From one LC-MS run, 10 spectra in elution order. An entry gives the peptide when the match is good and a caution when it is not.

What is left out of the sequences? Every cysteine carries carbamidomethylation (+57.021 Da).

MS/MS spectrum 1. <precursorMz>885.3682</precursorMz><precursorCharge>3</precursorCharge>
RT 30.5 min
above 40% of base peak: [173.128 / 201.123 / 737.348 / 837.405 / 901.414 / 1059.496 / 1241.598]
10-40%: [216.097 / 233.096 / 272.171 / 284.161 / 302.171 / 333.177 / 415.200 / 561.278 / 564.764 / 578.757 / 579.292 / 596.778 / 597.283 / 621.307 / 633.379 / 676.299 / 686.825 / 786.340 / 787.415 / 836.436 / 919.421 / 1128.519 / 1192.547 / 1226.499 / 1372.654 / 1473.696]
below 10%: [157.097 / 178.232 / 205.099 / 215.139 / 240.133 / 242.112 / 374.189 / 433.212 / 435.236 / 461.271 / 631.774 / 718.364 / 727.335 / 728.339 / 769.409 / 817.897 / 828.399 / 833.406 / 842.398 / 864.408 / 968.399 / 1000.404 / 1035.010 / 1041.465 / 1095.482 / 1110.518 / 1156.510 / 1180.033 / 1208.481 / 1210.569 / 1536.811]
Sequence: TVMSGENADEASTAPGHPQDGS[Phospho]YPR (very likely, 90%)
Formula: C105H161N32O45PS; Precursor error: +2.9 ppm; Intensity explained: 30%; Protein's organism: Mus musculus
Labelled peaks: 173.128 [a2] | 201.123 [b2] | 272.171 [y2] | 435.236 [y3] | 561.278 [y5-H3PO4] | 596.778 [y11-H3PO4(2+)] | 676.299 [y6-H3PO4] | 901.414 [y8-H3PO4] | 919.421 [y18-H3PO4(2+)] | 968.399 [y18(2+)] | 1095.482 [y10-H3PO4] | 1192.547 [y11-H3PO4]

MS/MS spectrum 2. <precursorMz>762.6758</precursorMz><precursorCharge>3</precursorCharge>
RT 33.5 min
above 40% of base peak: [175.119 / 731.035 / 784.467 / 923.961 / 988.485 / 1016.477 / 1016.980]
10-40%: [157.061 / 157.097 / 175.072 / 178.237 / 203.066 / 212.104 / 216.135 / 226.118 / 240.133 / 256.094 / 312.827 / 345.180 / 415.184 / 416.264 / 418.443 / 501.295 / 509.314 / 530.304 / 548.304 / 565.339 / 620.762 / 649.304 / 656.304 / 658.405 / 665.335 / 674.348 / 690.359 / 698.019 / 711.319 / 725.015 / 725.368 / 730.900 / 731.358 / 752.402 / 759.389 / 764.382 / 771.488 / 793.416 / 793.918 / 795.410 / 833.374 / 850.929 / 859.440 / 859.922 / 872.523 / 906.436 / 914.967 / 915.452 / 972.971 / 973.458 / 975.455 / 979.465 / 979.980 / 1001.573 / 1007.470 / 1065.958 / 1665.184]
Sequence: GVSDEDT[Phospho]DEEKETLKNQLR (near certain, 99%)
Formula: C89H149N26O42P; Precursor error: -0.2 ppm; Intensity explained: 40%; Protein's organism: Mus musculus
Labelled peaks: 157.097 [b2] | 175.119 [y1] | 216.135 [a3] | 226.118 [b3-H2O] | 416.264 [y3] | 501.295 [y8(2+)] | 530.304 [y4] | 565.339 [y9(2+)] | 658.405 [y5] | 771.488 [y6] | 793.416 [y13-H3PO4(2+)] | 793.918 [y13-H3PO4(2+)+i] | 850.929 [y14-H3PO4(2+)] | 872.523 [y7] | 915.452 [y15-H3PO4(2+)] | 972.971 [y16-H3PO4(2+)] | 1001.573 [y8] | 1007.470 [b18-H3PO4(2+)] | 1016.477 [y17-H3PO4(2+)] | 1016.980 [y17-H3PO4(2+)+i]

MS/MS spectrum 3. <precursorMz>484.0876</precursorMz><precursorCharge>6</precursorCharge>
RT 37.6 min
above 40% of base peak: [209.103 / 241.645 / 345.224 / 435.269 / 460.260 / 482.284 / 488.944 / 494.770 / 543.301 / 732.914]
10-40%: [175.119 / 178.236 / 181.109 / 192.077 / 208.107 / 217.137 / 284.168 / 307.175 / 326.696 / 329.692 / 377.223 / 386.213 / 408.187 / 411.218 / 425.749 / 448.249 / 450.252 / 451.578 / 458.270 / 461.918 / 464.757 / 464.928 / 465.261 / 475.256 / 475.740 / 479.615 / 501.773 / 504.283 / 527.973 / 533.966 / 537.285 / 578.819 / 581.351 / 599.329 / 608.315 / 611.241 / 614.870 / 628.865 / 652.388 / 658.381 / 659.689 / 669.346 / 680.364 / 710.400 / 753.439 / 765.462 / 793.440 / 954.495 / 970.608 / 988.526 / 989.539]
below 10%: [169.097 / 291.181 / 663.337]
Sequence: AHSAQIAKPIRPGHYPASS[Phospho]PTAVHAVR (likely, 70%) or AHSAQIAKPIRPGHY[Phospho]PASSPTAVHAVR (long shot, 25%)
The peaks do not settle the modification site.
Labelled peaks (best match): 169.097 [PA internal] | 175.119 [y1] | 181.109 [a2] | 209.103 [b2] | 241.645 [y4(2+)] | 284.168 [y8(3+)] | 291.181 [y5(2+)] | 326.696 [y6(2+)] | 345.224 [y3] | 377.223 [y7(2+)] | 425.749 [y8(2+)] | 460.260 [y9-H3PO4(2+)] | 465.261 [y4-NH3] | 482.284 [y4] | 488.944 [b14(3+)] | 543.301 [b15(3+)] | 581.351 [y5] | 599.329 [b17(3+)] | 608.315 [b6] | 652.388 [y6] | 658.381 [PIRPGH internal] | 669.346 [y13-H3PO4(2+)] | 732.914 [b14(2+)] | 753.439 [y7]

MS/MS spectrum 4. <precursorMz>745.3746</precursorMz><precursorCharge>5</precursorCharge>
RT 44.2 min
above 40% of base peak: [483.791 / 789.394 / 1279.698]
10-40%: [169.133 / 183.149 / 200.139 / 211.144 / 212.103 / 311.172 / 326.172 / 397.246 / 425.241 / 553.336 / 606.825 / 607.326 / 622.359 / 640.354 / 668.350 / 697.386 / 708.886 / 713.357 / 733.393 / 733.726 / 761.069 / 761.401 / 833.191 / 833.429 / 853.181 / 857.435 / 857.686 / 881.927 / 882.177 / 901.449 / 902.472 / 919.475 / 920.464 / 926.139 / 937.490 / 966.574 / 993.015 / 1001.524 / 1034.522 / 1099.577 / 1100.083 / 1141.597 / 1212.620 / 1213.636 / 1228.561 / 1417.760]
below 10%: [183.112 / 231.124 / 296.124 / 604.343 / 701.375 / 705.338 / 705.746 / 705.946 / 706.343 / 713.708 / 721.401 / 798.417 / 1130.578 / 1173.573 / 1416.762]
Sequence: AKPLDVKS[Phospho]PEAQT[Phospho]PVQEEAKHPTDIRPPEQVK (very likely, 90%)
Formula: C156H258N44O57P2; Precursor error: +6.7 ppm; Intensity explained: 49%; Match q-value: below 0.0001; Protein's organism: Mus musculus
Labelled peaks: 183.112 [b2-NH3] | 200.139 [b2] | 326.172 [PLD internal] | 425.241 [PLDV internal] | 483.791 [y8(2+)] | 553.336 [PLDVK internal] | 640.354 [y11(2+)] | 697.386 [y6] | 708.886 [y12(2+)] | 733.393 [y19(3+)] | 733.726 [y19(3+)+i] | 901.449 [b8-H2O] | 919.475 [b8] | 937.490 [y16(2+)] | 966.574 [y8] | 993.015 [y17-NH3(2+)] | 1001.524 [y17(2+)] | 1099.577 [y19(2+)] | 1100.083 [y19(2+)+i] | 1173.573 [b21-H3PO4(2+)] | 1279.698 [y11] | 1416.762 [y12] | 1417.760 [y12+i]

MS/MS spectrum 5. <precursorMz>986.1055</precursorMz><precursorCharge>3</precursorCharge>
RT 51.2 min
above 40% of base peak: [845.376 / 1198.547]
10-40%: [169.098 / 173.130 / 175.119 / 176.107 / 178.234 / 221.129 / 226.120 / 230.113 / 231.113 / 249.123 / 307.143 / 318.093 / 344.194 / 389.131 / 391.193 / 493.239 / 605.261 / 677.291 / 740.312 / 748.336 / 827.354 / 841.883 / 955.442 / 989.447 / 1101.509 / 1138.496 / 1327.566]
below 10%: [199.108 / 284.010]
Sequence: FTIDSDAISASS[Phospho]PEKEPQQPAGGGDTDR (toss-up, 50%) or FTIDSDAISAS[Phospho]SPEKEPQQPAGGGDTDR (long shot, 15%) or FTIDSDAIS[Phospho]ASSPEKEPQQPAGGGDTDR (long shot, 10%) or FTIDS[Phospho]DAISASSPEKEPQQPAGGGDTDR (long shot, 10%)
The peaks do not settle the modification site.
Protein's organism: Mus musculus
Labelled peaks (best match): 169.098 [PA internal] | 175.119 [y1] | 221.129 [a2] | 226.120 [PQ internal] | 231.113 [b2-H2O] | 249.123 [b2] | 318.093 [DSD internal] | 344.194 [b3-H2O] | 389.131 [DSDA internal] | 391.193 [y3] | 677.291 [y7] | 748.336 [y8] | 827.354 [y9-H2O] | 845.376 [y9] | 955.442 [y10-H2O] | 1101.509 [y11] | 1198.547 [y12] | 1327.566 [y13]

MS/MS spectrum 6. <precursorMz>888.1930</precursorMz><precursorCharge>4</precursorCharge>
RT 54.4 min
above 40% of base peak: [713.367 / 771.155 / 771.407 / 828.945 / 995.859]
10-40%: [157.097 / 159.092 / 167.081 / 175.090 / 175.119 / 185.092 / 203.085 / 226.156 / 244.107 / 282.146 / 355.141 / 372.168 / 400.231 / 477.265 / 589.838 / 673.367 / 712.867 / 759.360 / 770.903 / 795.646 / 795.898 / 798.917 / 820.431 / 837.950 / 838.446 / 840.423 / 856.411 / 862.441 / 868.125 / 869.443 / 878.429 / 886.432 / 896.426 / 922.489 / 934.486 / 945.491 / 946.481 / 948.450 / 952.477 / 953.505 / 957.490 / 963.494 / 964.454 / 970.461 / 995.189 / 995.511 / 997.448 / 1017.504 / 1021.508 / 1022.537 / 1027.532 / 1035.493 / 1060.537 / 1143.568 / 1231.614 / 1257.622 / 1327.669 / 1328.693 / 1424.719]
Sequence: WGQPPS[Phospho]PTPVPRPPDADPNTPSPKPLEGRPER (long shot, 20%) or WGQPPSPTPVPRPPDADPNTPS[Phospho]PKPLEGRPER (long shot, 20%) or WGQPPSPT[Phospho]PVPRPPDADPNTPSPKPLEGRPER (long shot, 10%) or WGQPPSPTPVPRPPDADPNT[Phospho]PSPKPLEGRPER (long shot, 5%)
The peaks do not settle the modification site.
Labelled peaks (best match): 159.092 [imm W] | 175.119 [y1] | 244.107 [b2] | 282.146 [PSP internal] | 355.141 [b3-NH3] | 372.168 [b3] | 477.265 [y8(2+)] | 589.838 [y10(2+)] | 673.367 [y12-NH3(2+)] | 828.945 [y15-H2O(2+)] | 837.950 [y15(2+)] | 838.446 [y7-H2O] | 953.505 [y8] | 995.511 [y27(3+)]

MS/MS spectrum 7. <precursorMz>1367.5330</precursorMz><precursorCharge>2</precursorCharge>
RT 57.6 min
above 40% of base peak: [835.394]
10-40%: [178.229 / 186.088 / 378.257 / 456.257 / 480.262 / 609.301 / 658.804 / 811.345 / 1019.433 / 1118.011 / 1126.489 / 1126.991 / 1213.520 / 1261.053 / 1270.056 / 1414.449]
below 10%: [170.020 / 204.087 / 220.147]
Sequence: GQT[Phospho]PLTEGSEDLDGHS[Phospho]DPEESFAR (toss-up, 60%) or GQTPLTEGS[Phospho]EDLDGHS[Phospho]DPEESFAR (long shot, 20%) or GQTPLT[Phospho]EGSEDLDGHS[Phospho]DPEESFAR (long shot, 10%)
The peaks do not settle the modification site.
Protein's organism: Mus musculus
Labelled peaks (best match): 186.088 [b2] | 480.262 [y4] | 609.301 [y5] | 835.394 [y7] | 1019.433 [y9-H3PO4] | 1213.520 [y11-H3PO4]

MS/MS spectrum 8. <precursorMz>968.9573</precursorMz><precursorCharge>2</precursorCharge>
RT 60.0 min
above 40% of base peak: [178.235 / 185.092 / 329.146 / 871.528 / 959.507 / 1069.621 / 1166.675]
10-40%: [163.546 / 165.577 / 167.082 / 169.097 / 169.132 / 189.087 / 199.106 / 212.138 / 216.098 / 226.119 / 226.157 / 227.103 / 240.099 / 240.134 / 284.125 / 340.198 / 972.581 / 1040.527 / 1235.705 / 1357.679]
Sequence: STCAPSS[Phospho]PPTPATLGATIK (likely, 70%) or STCAPS[Phospho]SPPTPATLGATIK (long shot, 10%) or S[Phospho]TCAPSSPPTPATLGATIK (long shot, 10%)
The peaks do not settle the modification site.
Protein's organism: Mus musculus
Labelled peaks (best match): 189.087 [b2] | 871.528 [y9] | 972.581 [y10] | 1069.621 [y11] | 1166.675 [y12] | 1235.705 [y13-H3PO4]

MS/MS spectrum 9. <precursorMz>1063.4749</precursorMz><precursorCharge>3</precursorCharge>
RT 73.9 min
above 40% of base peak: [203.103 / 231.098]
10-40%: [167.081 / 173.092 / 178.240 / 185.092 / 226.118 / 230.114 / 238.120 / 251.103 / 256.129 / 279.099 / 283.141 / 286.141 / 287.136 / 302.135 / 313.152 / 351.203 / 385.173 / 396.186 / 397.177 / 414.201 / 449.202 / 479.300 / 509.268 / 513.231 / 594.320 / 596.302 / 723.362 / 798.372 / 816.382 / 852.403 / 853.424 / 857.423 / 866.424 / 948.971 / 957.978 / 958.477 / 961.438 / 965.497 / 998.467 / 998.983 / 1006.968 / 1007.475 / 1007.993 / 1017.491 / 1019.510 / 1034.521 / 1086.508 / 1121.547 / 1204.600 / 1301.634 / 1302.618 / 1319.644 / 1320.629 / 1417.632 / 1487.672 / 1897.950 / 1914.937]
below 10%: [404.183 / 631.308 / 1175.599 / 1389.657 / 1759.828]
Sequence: TEATQGLDYVPSAGTIS[Phospho]PTSS[Phospho]LEEDKGFK (likely, 65%) or TEATQGLDYVPS[Phospho]AGTISPTSS[Phospho]LEEDKGFK (long shot, 5%) or TEATQGLDYVPSAGTIS[Phospho]PTS[Phospho]SLEEDKGFK (long shot, 5%) or TEATQGLDYVPSAGT[Phospho]ISPTSS[Phospho]LEEDKGFK (long shot, 5%)
The peaks do not settle the modification site.
Protein's organism: Mus musculus
Labelled peaks (best match): 203.103 [a2] | 230.114 [AGT internal] | 231.098 [b2] | 238.120 [PSA-H2O internal] | 256.129 [PSA internal] | 286.141 [GLD internal] | 287.136 [TQG internal] | 302.135 [b3] | 313.152 [PSAG internal] | 351.203 [y3] | 385.173 [b4-H2O] | 414.201 [QGLD internal] | 449.202 [GLDY internal] | 479.300 [y4] | 513.231 [b5-H2O] | 594.320 [y5] | 723.362 [y6] | 798.372 [b8-H2O] | 816.382 [b8] | 852.403 [y7] | 961.438 [b9-H2O] | 965.497 [y8] | 1006.968 [y19-H3PO4(2+)] | 1007.475 [y19-H3PO4(2+)+i] | 1034.521 [y9-H3PO4] | 1121.547 [y10-H3PO4] | 1319.644 [y12-H3PO4] | 1417.632 [y12]

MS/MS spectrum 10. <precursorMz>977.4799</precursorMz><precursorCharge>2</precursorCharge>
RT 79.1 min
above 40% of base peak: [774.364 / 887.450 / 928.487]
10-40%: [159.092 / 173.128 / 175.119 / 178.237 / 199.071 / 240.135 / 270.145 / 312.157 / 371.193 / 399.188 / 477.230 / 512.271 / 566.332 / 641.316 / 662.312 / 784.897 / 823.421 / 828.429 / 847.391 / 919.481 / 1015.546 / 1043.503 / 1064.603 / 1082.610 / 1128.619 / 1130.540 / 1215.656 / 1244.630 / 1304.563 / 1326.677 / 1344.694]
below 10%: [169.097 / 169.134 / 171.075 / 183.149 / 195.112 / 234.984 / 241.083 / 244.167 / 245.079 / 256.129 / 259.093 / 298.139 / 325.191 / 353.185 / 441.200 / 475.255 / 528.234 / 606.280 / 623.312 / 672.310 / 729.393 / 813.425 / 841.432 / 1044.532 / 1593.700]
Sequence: SLS[Phospho]ELESLKLPAESNEK (very likely, 95%) or S[Phospho]LSELESLKLPAESNEK (long shot, 5%)
The peaks do not settle the modification site.
Formula: C80H137N20O34P; Precursor error: +5.6 ppm; Intensity explained: 56%; Protein's organism: Mus musculus
Labelled peaks (best match): 169.097 [PA internal] | 173.128 [a2] | 270.145 [b3-H3PO4] | 298.139 [PAE internal] | 399.188 [b4-H3PO4] | 477.230 [y4] | 512.271 [b5-H3PO4] | 606.280 [y5] | 641.316 [b6-H3PO4] | 729.393 [y13(2+)] | 774.364 [y7] | 784.897 [y14-H2O(2+)] | 828.429 [y15-H3PO4(2+)] | 841.432 [b8-H3PO4] | 887.450 [y8] | 928.487 [p-H3PO4(2+)] | 1015.546 [y9] | 1082.610 [b10-H3PO4] | 1128.619 [y10] | 1215.656 [y11] | 1326.677 [y12-H2O] | 1344.694 [y12]

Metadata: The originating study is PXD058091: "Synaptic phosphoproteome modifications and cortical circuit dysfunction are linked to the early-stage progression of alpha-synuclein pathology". The sample is from Mus musculus. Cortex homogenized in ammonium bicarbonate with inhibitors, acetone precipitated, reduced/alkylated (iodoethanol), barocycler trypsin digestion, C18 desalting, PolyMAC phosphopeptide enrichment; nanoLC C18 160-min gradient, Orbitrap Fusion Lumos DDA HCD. Experimental condition: strain: C57; material: sensorimotor cortex homogenate; treatment: monomeric alpha-synuclein (control); time: 3 months post-injection; extract: phosphopeptide enrichment (PolyMAC). Proteins were proteolysed with trypsin. The instrument was Orbitrap Fusion Lumos, and the fragmentation method was HCD.